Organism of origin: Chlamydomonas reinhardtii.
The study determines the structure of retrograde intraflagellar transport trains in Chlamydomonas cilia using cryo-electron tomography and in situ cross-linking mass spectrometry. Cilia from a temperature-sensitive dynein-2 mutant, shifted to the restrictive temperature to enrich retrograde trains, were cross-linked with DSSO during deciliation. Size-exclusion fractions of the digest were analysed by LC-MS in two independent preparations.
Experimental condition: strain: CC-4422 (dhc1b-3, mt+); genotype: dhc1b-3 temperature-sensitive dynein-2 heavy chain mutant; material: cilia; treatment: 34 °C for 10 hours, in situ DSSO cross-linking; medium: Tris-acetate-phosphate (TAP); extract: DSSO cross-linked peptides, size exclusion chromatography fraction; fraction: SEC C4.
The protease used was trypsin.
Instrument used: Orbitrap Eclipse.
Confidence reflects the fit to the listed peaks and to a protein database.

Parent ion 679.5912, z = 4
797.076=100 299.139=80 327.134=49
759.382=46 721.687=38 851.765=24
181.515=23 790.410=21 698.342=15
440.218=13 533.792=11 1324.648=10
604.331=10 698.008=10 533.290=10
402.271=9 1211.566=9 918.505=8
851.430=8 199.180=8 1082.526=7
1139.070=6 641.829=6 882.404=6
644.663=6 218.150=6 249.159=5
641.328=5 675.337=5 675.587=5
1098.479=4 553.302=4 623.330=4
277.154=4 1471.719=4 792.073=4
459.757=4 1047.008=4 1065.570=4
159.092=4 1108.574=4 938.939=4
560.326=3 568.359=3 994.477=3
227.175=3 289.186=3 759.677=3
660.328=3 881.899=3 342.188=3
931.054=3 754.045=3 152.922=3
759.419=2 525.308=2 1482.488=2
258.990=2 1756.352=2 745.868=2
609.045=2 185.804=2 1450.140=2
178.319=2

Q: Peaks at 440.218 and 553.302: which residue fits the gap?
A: The distance between the peaks is 113.084, which fits the residue mass of leucine or isoleucine (L/I), 113.084.

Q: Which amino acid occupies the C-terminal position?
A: Lysine (K)

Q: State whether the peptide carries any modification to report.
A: No.

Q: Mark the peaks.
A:
m/z 218.150: y2 +AK
m/z 289.186: y3 +A
m/z 402.271: y4 +L
m/z 604.331: y6 +SD
m/z 790.410: y7 +W
m/z 918.505: y8 +K
m/z 459.757: y8^2
m/z 1065.570: y9 +F
m/z 533.290: y9^2
m/z 641.328: y11^2 +TD
m/z 698.008: y18^3
m/z 721.687: y19^3 +A
m/z 759.382: y20^3 +L
m/z 797.076: y21^3 +L
m/z 851.430: y22^3 +Y
m/z 327.134: b2 +YY
m/z 440.218: b3 +L
m/z 553.302: b4 +L
m/z 299.139: a2
m/z 525.308: a4
m/z 675.337: p-NH3^4
m/z 199.180: LL-CO internal
m/z 227.175: LL internal
m/z 249.159: YL-CO internal
m/z 277.154: YL internal
m/z 342.188: ANR internal
m/z 159.092: imm. W
m/z 533.792: y9^2 isotope
m/z 641.829: y11^2 isotope
m/z 675.587: p-NH3^4 isotope
m/z 698.342: y18^3 isotope

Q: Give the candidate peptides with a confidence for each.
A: {"YYLLANRPEQADTDFKWSDLAAK": "confident"}

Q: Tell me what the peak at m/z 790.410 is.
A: The identity of the m/z 790.410 peak is y7: the last 7 residues (WSDLAAK), charge 1+.

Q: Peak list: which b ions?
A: b2, b3 and b4.